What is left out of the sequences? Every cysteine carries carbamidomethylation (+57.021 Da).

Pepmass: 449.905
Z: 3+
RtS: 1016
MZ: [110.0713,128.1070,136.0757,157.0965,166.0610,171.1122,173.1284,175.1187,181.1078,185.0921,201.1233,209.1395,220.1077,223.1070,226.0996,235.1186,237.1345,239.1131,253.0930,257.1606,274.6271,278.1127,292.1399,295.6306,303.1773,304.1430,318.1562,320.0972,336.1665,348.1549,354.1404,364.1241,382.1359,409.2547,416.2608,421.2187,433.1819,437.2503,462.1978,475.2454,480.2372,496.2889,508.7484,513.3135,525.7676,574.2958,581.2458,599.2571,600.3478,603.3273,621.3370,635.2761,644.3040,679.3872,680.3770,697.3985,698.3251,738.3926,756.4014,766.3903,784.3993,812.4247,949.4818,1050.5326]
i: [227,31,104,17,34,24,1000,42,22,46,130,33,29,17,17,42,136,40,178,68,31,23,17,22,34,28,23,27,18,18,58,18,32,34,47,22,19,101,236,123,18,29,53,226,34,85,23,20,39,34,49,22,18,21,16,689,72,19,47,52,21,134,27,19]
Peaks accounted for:
175.1187 y1 +R
303.1773 y2 +Q
416.2608 y3 +L
513.3135 y4 +P
257.1606 y4++
600.3478 y5 +S
697.3985 y6 +P
812.4247 y7 +D
949.4818 y8 +H
475.2454 y8++
1050.5326 y9 +T
525.7676 y9++
574.2958 y10++ +P
201.1233 b2 +SL
496.2889 y4-NH3
679.3872 y6-H2O
680.3770 y6-NH3
173.1284 a2
157.0965 int PS-CO
185.0921 int PS
239.1131 int TH
253.0930 int HD
318.1562 int PTH-H2O
336.1665 int PTH
354.1404 int THD
635.2761 int PTHDPS
110.0713 Imm-H
Suggested sequence: SLPTHDPSPLQR 0.99
Modified residues: none
Elemental formula: C58H94N18O19
Intensity explained: 69%
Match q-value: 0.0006
Protein match: Receptor tyrosine-protein kinase erbB-2 (ERBB2, P04626)
Position in protein: 1100-1111
Organism: Homo sapiens
Termini: one end was not made by the enzyme
Residues whose order the peaks leave open: S1-L2

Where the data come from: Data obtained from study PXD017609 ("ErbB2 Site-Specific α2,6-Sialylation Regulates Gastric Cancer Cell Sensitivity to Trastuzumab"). The origin of the sample is Homo sapiens. Conditions of this sample: material: ErbB2 immunoprecipitate, gel band. Peptides were generated by digestion with trypsin. Recorded with HCD fragmentation (instrument: Orbitrap Fusion).